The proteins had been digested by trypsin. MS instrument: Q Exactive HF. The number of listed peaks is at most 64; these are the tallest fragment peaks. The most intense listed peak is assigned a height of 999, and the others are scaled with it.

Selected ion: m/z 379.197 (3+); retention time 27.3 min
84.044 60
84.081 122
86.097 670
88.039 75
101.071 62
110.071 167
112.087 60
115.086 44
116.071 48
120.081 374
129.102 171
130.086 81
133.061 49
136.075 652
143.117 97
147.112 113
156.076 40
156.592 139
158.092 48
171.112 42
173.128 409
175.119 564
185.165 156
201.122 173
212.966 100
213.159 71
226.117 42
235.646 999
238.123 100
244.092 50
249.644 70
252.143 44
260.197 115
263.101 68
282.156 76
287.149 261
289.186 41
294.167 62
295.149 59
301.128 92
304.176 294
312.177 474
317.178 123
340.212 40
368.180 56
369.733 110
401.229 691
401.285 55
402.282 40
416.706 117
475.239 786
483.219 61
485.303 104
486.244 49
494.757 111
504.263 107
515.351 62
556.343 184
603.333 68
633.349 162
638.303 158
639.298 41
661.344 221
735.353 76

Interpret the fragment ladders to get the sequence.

The precursor's neutral mass is 1134.569 Da, given m/z 379.197 and charge 3+.

Starting from water plus a proton (19.018), the y series reads from the C-terminus:
y1 175.119: +156.101 = R
y2 312.177: +137.058 = H
y3 475.239: +163.062 = Y
y4 638.303: +163.064 = Y
y5 735.353: +97.050 = P
The last y ion falls 400.22 short of MH+, which corresponds to a gap, not read here

From the N-terminus, the b series, with one proton (1.007) as its origin:
b2 304.176: +303.169 = a gap (could be F + R, in either order)
b3 401.229: +97.053 = P
b5 661.344: +260.115 = a gap (could be L/I + M(+15.99), or P + Y, in either order)
Last b ion to whole peptide (MH+, less water): 456.22 = a gap, not read here

Sequence with mass gaps: (303.169 Da)PPYYHR.

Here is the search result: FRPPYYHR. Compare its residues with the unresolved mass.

FR accounts for the 303.169 gap (calc. 303.170).
The peptide's calculated mass is 1134.572 Da.

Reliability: high, 99%
Fragment ions: 110.071 Imm-H | 112.087 Imm-R-NH3 | 120.081 Imm-F | 136.075 Imm-Y | 156.592 y2++ | 158.092 y1-NH3 | 175.119 y1 | 238.123 y3++ | 249.644 b4++ | 287.149 b2-NH3 | 294.167 y2-H2O | 295.149 y2-NH3 | 301.128 internal YH | 304.176 b2 | 312.177 y2 | 368.180 y5++ | 401.229 b3 | 416.706 y6++ | 475.239 y3 | 486.244 y7-NH3++ | 494.757 y7++ | 633.349 a5 | 638.303 y4 | 661.344 b5 | 735.353 y5